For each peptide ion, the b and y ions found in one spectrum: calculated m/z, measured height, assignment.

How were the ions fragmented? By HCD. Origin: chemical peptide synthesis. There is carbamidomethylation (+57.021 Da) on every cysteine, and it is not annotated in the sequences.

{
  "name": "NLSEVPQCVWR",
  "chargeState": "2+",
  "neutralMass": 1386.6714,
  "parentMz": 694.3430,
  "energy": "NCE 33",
  "mz_array": [175.119,228.134,315.166,361.198,423.208,444.209,460.267,472.742,543.277,620.297,748.356,845.409,944.477,1073.520,1160.552],
  "intensity_array": [8.75,25.02,4.40,3.30,8.12,5.75,1.75,1.24,1.73,3.17,2.64,100.00,19.56,15.00,46.97],
  "ann": ["y1","b2","b3","y2","y6(2+)","b4","y3","y7(2+)","b5","y4","y5","y6","y7","y8","y9"]
}

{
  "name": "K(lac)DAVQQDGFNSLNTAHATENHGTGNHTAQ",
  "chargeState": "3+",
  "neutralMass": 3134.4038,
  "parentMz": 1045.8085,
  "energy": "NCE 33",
  "mz_array": [147.076,316.150,387.187,456.220,486.256,614.314,737.825,785.354,922.413,980.946,1036.455,1037.968,1111.502,1140.013,1165.498,1197.526,1266.546,1337.583,1474.642,1545.679],
  "intensity_array": [4.62,35.91,100.00,10.83,14.65,5.28,2.88,8.86,6.48,8.01,5.12,4.61,4.61,4.84,4.45,7.29,8.01,8.23,7.53,4.64],
  "ann": ["y1","b2","b3","y4","b4","b5","y14(2+)","y8","y9","y19(2+)","y10","y20(2+)","y21(2+)","y22(2+)","y11","y23(2+)","y12","y13","y14","y15"]
}

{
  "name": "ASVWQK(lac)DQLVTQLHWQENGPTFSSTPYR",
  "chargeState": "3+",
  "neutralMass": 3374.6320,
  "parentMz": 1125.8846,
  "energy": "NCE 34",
  "mz_array": [159.076,175.119,258.145,312.161,435.235,444.217,444.224,572.283,623.315,710.347,857.415,903.913,960.455,1055.516,1075.009,1112.537,1124.543,1226.580,1245.114,1302.628,1355.623,1402.686,1483.681,1559.755,1669.760,1806.819,1919.903],
  "intensity_array": [15.00,73.44,42.07,37.21,85.35,40.55,40.55,13.76,22.25,37.40,29.69,26.07,16.37,48.68,43.85,100.00,21.53,65.82,27.32,42.46,67.82,30.59,78.08,21.03,89.55,51.90,20.63],
  "ann": ["b2","y1","b3","y5(2+)","y3","b7(2+)","b4","b5","y5","y6","y7","y15(2+)","y16(2+)","y9","y18(2+)","y10","y19(2+)","y11","y21(2+)","y22(2+)","y12","y23(2+)","y13","y25(2+)","y14","y15","y16"]
}